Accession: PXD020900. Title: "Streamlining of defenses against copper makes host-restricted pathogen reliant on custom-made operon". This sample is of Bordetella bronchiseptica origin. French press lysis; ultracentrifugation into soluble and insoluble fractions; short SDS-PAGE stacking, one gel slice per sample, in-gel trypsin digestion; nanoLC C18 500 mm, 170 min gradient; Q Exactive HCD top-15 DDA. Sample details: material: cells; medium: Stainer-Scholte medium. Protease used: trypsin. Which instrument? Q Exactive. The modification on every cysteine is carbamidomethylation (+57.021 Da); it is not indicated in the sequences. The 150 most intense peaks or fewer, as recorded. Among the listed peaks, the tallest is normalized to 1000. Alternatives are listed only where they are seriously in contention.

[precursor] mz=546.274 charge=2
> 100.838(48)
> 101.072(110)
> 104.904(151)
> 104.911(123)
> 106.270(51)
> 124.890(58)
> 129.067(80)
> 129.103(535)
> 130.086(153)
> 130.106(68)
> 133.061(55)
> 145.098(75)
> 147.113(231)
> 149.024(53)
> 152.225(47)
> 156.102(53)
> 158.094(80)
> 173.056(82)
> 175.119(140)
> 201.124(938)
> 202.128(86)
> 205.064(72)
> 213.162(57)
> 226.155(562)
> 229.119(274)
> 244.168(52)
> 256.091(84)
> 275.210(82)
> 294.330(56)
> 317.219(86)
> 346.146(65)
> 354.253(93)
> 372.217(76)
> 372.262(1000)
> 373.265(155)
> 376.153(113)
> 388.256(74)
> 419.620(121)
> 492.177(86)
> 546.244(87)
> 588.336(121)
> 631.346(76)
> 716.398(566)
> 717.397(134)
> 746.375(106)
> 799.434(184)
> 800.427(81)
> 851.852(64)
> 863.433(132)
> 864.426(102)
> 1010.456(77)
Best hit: DLM[Oxidation]GATDPKK
Match probability: 0.99
Modified residues: oxidation on M3; Molecular formula: C45H78N12O17S; Theoretical neutral mass: 1090.5329 Da; Stretches of unproven order: D1-L2, G4-A5, T6-D7
Assigned peaks: 101.072: internal GA-CO | 129.067: internal GA | 129.103: y1-H2O | 130.086: y1-NH3 | 130.106: y1-H2O isotope | 147.113: y1 | 201.124: a2 | 202.128: a2 isotope | 205.064: internal M[Oxidation]G | 226.155: internal PK | 229.119: b2 | 275.210: y2 | 354.253: y3-H2O | 372.262: y3 | 373.265: y3 isotope | 376.153: b3 | 588.336: y5 | 716.398: y7 | 717.397: y7 isotope | 799.434: y8-CH4SO | 863.433: y8